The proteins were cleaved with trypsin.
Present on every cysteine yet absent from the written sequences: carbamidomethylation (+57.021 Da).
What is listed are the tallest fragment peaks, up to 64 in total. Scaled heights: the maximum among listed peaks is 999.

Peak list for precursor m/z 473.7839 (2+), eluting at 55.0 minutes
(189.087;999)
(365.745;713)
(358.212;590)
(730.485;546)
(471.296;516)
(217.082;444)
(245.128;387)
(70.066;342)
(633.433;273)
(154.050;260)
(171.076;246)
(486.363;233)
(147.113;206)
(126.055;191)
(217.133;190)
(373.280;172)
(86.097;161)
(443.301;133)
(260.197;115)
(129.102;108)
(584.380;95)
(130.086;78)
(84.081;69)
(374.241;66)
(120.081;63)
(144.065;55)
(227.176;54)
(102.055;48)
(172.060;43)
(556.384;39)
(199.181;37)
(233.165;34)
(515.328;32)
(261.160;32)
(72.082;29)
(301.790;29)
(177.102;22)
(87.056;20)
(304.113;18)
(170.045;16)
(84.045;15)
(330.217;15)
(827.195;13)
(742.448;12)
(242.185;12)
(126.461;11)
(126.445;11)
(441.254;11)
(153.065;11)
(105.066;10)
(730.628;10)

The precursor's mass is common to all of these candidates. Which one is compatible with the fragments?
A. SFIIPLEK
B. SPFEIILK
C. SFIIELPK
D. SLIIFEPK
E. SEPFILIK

The peptide is SEPFILIK (E).

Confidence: 0.99
Marked peaks:
Imm-P	70.066
Imm-E-H2O	84.045
Imm-K-NH3	84.081
Imm-L/I	86.097
Imm-E	102.055
Imm-F	120.081
y1-H2O	129.102
y1-NH3	130.086
y1	147.113
a2	189.087
internal IL-CO	199.181
b2	217.082
internal PF-CO	217.133
internal IL	227.176
internal FI-CO	233.165
y2-H2O	242.185
internal PF	245.128
y2	260.197
internal FI	261.160
internal PFI	358.212
y6^2	365.745
y3	373.280
internal FIL	374.241
internal PFIL	471.296
y4	486.363
internal PFILI	584.380
y5	633.433
y6	730.485